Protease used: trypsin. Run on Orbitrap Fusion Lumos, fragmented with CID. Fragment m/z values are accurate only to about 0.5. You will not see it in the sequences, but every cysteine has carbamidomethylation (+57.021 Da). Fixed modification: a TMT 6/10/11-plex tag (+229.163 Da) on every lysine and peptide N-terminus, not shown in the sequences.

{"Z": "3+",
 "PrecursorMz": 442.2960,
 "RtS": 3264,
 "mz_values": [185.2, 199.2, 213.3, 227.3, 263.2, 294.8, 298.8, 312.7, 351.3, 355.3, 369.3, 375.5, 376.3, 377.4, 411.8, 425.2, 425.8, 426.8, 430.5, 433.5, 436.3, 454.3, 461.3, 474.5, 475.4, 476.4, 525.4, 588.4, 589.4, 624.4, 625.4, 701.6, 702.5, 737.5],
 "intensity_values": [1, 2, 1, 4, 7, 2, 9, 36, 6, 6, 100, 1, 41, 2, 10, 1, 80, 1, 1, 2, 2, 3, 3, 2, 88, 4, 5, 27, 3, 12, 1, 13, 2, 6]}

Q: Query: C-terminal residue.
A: Lysine, symbol K.

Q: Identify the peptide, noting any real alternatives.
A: SHAVLLVK
Estimated probability: 0.99

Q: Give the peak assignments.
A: b3 2+ at 263.2, y3 2+ at 294.8, b4 2+ at 312.7, y4 2+ at 351.3, b5 2+ at 369.3, y1 at 376.3, y1 iso1 at 377.4, b6 2+ at 425.8, b2 at 454.3, y2 at 475.4, y2 iso1 at 476.4, b3 at 525.4, y3 at 588.4, y3 iso1 at 589.4, b4 at 624.4, b4 iso1 at 625.4, y4 at 701.6, y4 iso1 at 702.5, b5 at 737.5